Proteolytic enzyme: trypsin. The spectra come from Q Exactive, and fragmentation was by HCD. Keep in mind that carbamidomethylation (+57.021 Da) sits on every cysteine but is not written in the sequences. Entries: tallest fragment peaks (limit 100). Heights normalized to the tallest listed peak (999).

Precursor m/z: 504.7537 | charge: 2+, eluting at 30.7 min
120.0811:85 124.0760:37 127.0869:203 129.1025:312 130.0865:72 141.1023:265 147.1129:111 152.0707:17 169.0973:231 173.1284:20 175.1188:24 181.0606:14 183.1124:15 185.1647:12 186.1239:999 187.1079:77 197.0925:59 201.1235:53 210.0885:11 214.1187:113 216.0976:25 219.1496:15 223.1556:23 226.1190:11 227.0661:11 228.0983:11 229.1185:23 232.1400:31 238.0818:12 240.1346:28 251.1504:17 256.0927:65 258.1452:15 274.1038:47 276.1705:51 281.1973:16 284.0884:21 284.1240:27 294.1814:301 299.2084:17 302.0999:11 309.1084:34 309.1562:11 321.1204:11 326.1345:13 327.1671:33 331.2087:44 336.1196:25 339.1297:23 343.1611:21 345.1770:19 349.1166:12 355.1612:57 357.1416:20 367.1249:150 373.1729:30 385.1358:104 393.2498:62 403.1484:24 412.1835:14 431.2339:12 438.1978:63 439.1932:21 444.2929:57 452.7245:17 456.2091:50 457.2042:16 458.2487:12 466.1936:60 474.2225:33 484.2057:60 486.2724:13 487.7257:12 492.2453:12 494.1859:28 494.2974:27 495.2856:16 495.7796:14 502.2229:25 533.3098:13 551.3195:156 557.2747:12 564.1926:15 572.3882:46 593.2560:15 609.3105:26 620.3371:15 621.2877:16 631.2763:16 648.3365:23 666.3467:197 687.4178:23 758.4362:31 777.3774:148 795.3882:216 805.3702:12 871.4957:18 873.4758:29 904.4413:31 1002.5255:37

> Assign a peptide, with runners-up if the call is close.
NVEN(+0.98)GTVFK
ID confidence: secure, 99%
Close rivals: none

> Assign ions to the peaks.
147.1129,y1+
294.1814,y2+
393.2498,y3+
494.2974,y4+
551.3195,y5+
666.3467,y6+
795.3882,y7+
214.1187,b2+
343.1611,b3+
129.1025,y1-H2O+
130.0865,y1-NH3+
276.1705,y2-H2O+
533.3098,y5-H2O+
648.3365,y6-H2O+
777.3774,y7-H2O+
197.0925,b2-NH3+
326.1345,b3-NH3+
186.1239,a2+
173.1284,int. TV-CO
183.1124,int. TV-H2O
201.1235,int. TV
229.1185,int. VE
240.1346,int. GTV-H2O
256.0927,int. N(+0.98)GT-H2O
258.1452,int. GTV
274.1038,int. N(+0.98)GT
284.0884,int. EN(+0.98)G-H2O
302.0999,int. EN(+0.98)G
373.1729,int. N(+0.98)GTV
403.1484,int. EN(+0.98)GT
120.0811,imm F

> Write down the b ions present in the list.
b2 and b3.